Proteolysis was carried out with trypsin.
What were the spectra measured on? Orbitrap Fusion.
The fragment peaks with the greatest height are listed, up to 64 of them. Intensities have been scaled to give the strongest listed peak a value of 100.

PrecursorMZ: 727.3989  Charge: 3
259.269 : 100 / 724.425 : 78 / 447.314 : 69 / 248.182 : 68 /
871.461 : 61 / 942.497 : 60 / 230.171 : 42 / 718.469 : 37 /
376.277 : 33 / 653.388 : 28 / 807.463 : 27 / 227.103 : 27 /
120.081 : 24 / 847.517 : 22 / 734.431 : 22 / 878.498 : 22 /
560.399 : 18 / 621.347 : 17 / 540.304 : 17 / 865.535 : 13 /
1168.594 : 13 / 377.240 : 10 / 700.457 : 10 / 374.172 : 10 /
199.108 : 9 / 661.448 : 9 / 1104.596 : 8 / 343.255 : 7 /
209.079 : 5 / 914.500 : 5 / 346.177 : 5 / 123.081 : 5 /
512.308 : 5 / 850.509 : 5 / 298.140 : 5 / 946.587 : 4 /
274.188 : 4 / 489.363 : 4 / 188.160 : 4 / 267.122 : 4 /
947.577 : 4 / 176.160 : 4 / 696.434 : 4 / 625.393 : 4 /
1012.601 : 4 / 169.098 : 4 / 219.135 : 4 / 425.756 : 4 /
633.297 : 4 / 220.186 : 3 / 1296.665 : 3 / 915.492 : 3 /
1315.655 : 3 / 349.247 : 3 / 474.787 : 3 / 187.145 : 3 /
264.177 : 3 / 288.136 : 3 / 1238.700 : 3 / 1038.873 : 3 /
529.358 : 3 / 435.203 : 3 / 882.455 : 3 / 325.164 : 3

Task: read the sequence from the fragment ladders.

The precursor ion (m/z 727.3989, charge 3+) has a neutral mass of 2179.175 Da.

The y ladder begins at 19.018 (water plus a proton) and is read from the C-terminus:
y1 376.277: +357.259 = K(+229.16)
y2 447.314: +71.037 = A
y3 560.399: +113.085 = L/I
y4 661.448: +101.049 = T
y5 718.469: +57.021 = G
y6 865.535: +147.066 = F
y7 1012.601: +147.066 = F
y9 1238.700: +226.099 = a gap that could be E + P
From: last y ion; to: whole peptide (MH+); difference: 941.48 = residues not identified by this step

The b ions, taken from the N-terminus, build up from a proton (1.007):
b1 377.240: +376.233 = F with the terminal +229.16
b2 540.304: +163.064 = Y
b3 653.388: +113.084 = L/I
b4 724.425: +71.037 = A
b5 871.461: +147.036 = M(+15.99)
b6 942.497: +71.036 = A
b8 1168.594: +226.097 = a gap that could be E + P
b9 1315.655: +147.061 = F

These steps get as far as (tmt)-FYLAM(ox)A[226.097 Da]FFGTLAK(tmt), leaving the gaps open. Any L could be I.

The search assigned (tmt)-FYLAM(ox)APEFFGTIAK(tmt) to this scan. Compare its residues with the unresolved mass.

PE accounts for the 226.097 gap (calc. 226.095).
Its calculated mass is 2179.179 Da, and the precursor gives 2179.175.

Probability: 99%
Explained peaks: 376.277 = y1, 447.314 = y2, 560.399 = y3, 661.448 = y4, 718.469 = y5, 865.535 = y6, 1012.601 = y7, 1238.700 = y9, 377.240 = b1, 540.304 = b2, 653.388 = b3, 724.425 = b4, 871.461 = b5, 942.497 = b6, 1168.594 = b8, 1315.655 = b9, 700.457 = y5-H2O, 807.463 = b5-CH4SO, 878.498 = b6-CH4SO, 1104.596 = b8-CH4SO, 349.247 = a1, 512.308 = a2, 625.393 = a3, 696.434 = a4, 914.500 = a6, 169.098 = AP internal, 199.108 = PE-CO internal, 227.103 = PE internal, 298.140 = APE internal, 374.172 = PEF internal, 120.081 = immonium F, 230.171 = tag ion